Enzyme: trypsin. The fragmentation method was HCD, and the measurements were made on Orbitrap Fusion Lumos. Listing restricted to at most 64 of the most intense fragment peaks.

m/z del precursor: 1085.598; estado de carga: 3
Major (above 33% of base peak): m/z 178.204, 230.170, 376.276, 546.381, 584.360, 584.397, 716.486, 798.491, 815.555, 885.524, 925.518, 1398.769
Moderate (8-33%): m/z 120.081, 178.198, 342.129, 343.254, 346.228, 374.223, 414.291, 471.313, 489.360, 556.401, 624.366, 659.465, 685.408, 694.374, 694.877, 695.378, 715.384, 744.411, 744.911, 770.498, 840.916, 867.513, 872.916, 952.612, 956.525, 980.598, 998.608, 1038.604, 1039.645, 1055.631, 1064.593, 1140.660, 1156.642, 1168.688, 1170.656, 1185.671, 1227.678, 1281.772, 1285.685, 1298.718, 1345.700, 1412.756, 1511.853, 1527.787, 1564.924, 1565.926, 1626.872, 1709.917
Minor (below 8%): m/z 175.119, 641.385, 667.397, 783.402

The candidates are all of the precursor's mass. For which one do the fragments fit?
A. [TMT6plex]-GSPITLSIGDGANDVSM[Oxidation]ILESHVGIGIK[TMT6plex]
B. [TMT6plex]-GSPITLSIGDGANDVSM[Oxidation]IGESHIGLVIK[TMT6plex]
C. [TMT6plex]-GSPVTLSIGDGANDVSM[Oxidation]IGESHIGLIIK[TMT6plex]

A; [TMT6plex]-GSPITLSIGDGANDVSM[Oxidation]ILESHVGIGIK[TMT6plex].

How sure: firm
Peak labels: [(230.17, "cleaved tag"), (346.23, "a2"), (374.22, "b2"), (376.28, "y1"), (489.36, "y2"), (546.38, "y3"), (584.36, "b4"), (641.39, "y10^2"), (659.47, "y4"), (667.40, "b5-H2O"), (685.41, "b5"), (716.49, "y5"), (770.50, "a6"), (798.49, "b6"), (815.56, "y6"), (867.51, "b7-H2O"), (885.52, "b7"), (952.61, "y7"), (980.60, "b8-H2O"), (998.61, "b8"), (1039.65, "y8"), (1055.63, "b9"), (1168.69, "y9"), (1170.66, "b10"), (1227.68, "b11"), (1281.77, "y10"), (1285.69, "y23^2"), (1298.72, "b12"), (1412.76, "b13"), (1527.79, "b14"), (1564.92, "y13-CH4SO"), (1565.93, "y13-CH4SO 13C")]